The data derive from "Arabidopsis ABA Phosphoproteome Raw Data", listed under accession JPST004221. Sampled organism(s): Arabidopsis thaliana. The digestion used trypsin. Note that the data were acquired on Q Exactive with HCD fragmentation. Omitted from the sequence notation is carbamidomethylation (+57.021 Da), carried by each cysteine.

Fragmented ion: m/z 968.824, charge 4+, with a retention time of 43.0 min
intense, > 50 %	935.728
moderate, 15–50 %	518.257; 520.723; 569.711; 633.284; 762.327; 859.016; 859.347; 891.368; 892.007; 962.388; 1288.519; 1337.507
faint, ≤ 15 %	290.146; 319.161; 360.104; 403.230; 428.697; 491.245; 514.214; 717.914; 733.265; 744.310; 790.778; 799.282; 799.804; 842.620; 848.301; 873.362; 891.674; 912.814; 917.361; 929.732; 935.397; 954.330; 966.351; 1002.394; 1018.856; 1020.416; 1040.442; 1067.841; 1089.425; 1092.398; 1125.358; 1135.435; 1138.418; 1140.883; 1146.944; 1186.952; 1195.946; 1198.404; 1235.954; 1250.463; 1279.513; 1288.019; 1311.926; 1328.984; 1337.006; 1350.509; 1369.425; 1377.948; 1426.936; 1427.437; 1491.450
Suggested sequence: RRPTDDDS[+79.9663]DPDDDDET[+79.9663]EDEDEDDEEEDDLDR
Posterior probability: 80%
Close rivals: RRPT[+79.9663]DDDSDPDDDDET[+79.9663]EDEDEDDEEEDDLDR - 15%
Same sequence; the site is what is uncertain.
Peak identities for the leading candidate: 290.146 = y_2; 403.230 = y_3; 518.257 = y_4; 633.284 = y_5; 762.327 = y_6; 891.368 = y_7; 1020.416 = y_8; 1135.435 = y_9; 1250.463 = y_10; 428.697 = b_7^2+; 1138.418 = b_9; 569.711 = b_9^2+; 733.265 = b_12^2+; 790.778 = b_13^2+; 912.814 = b_15^2+; 1067.841 = b_17^2+; 1125.358 = b_18^2+; 1369.425 = b_22^2+; 1426.936 = b_23^2+; 1491.450 = b_24^2+; 744.310 = y_6-H2O; 873.362 = y_7-H2O; 1002.394 = y_8-H2O; 1040.442 = b_9-H3PO4; 520.723 = b_9-H3PO4^2+; 954.330 = b_16-H3PO4^2+; 1018.856 = b_17-H3PO4^2+; 1140.883 = b_19-H3PO4^2+; 1198.404 = b_20-H3PO4^2+; 1377.948 = b_23-H3PO4^2+; 360.104 = int. DDE; 1427.437 = b_23^2+ M+1